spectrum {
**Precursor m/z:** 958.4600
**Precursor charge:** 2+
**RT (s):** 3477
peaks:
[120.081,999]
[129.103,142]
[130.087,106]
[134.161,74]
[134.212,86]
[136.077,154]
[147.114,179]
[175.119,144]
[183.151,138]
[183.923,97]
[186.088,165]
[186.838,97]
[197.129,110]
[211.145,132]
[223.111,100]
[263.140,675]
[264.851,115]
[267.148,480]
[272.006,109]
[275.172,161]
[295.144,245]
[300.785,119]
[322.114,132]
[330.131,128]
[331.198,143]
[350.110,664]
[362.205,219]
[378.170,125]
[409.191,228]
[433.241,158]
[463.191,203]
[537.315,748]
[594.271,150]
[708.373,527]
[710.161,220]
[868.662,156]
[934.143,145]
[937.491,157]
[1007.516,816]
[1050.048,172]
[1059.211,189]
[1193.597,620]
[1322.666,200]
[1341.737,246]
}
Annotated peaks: immonium F 120.08 | y10 1007.52 | y11 1193.60 | y7 708.37 | a2 267.15 | b2 295.14 | b3 409.19 | y4 362.21 | b4-NH3 463.19 | y1 147.11 | NA internal 186.09 | y3 275.17 | y5 433.24 | b5 594.27 | y1-H2O 129.10 | y1-NH3 130.09
Ranked matches:
- FFNANQWADIFQASGAK via the M+1 peak (90%)
PTMs: none
Formula: C89H123N23O25
Calculated mass: 1913.9060 Da
Intensity explained: 49%
Backbone bonds with an ion: 10 of 16
Protein: Plasma alpha-L-fucosidase (FUCA2, Q9BTY2)
Organism: Homo sapiens
Observed mass: 1914.905 Da (M+1 peak)
Order not fixed by the main ion series: A4-N5, A8-I10, F11-Q12, G15-A16

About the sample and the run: Sample origin: Homo sapiens. The sample was digested using trypsin. Which fragmentation method? HCD.